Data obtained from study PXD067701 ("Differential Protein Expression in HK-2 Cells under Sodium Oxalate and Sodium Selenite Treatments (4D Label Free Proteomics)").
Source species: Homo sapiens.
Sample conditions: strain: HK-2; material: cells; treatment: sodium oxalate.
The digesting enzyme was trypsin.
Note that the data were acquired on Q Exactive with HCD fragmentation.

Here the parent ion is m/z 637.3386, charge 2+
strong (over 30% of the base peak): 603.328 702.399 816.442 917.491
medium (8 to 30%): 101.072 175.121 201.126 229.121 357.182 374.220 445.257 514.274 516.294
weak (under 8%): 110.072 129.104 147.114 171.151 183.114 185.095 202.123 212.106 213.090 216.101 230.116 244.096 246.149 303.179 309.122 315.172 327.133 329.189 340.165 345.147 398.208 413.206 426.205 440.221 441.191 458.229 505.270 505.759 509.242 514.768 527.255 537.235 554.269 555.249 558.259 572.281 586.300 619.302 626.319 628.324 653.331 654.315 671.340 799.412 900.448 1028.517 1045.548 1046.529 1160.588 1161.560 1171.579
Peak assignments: 175.121 = y(1) +R; 303.179 = y(2) +Q; 374.220 = y(3) +A; 445.257 = y(4) +A; 516.294 = y(5) +A; 603.328 = y(6) +S; 702.399 = y(7) +V; 816.442 = y(8) +N; 917.491 = y(9) +T; 1045.548 = y(10) +Q; 1160.588 = y(11) +D; 229.121 = b(2) +LD; 357.182 = b(3) +Q; 458.229 = b(4) +T; 671.340 = b(6) +NV; 900.448 = b(9) +SAA; 586.300 = y(6)-NH3; 799.412 = y(8)-NH3; 1028.517 = y(10)-NH3; 514.274 = y(10)-H2O(2+); 514.768 = y(10)-NH3(2+); 572.281 = y(11)-NH3(2+); 440.221 = b(4)-H2O; 554.269 = b(5)-H2O; 555.249 = b(5)-NH3; 653.331 = b(6)-H2O; 654.315 = b(6)-NH3; 201.126 = a(2); 329.189 = a(3); 628.324 = parent-H2O(2+); 212.106 = QT-H2O internal; 216.101 = TN internal; 230.116 = QT internal; 244.096 = DQ internal; 315.172 = TNV internal; 327.133 = DQT-H2O internal; 345.147 = DQT internal; 101.072 = Imm-Q
Sequences that fit:
1. LDQTNVSAAAQR (99%)
Theoretical neutral mass: 1272.6422 Da | Mass error: +16.0 ppm | Bonds covered: 11 of 11 | From protein: Heterogeneous nuclear ribonucleoprotein U (HNRNPU, Q00839) | Protein's organism: Homo sapiens | Neutral mass: 1272.663 Da | Peptide ends: one end was not made by the enzyme